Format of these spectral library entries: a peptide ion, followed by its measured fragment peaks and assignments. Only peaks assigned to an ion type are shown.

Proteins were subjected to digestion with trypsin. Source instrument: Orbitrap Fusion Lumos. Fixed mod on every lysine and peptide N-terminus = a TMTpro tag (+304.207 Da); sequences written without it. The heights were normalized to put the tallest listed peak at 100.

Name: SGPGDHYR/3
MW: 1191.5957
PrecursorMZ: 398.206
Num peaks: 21
110.071 20 Imm-H
175.119 27 y1
238.125 16 y3²⁺
270.108 8 PGD internal
295.637 12 y4²⁺
305.215 8 tag ion
324.148 8 y5²⁺
338.182 39 y2
372.676 26 y6²⁺
392.204 10 p-H2O³⁺
392.247 37 b1
431.256 9 b2-H2O
449.269 100 b2
458.213 12 y3-NH3
475.241 81 y3
590.273 13 y4
603.344 12 b4
647.290 67 y5
718.370 11 b5
744.344 15 y6
801.364 13 y7
Posterior probability: 0.99

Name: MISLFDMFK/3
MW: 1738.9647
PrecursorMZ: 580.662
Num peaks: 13
120.080 55 Imm-F
263.102 21 FD internal
436.254 27 b1
451.319 100 y1
549.339 35 b2
598.386 66 y2
618.360 38 b3-H2O
636.368 71 b3
721.456 19 a4
729.424 25 y3
731.440 21 b4-H2O
749.453 45 b4
1011.548 42 b6
Posterior probability: 0.99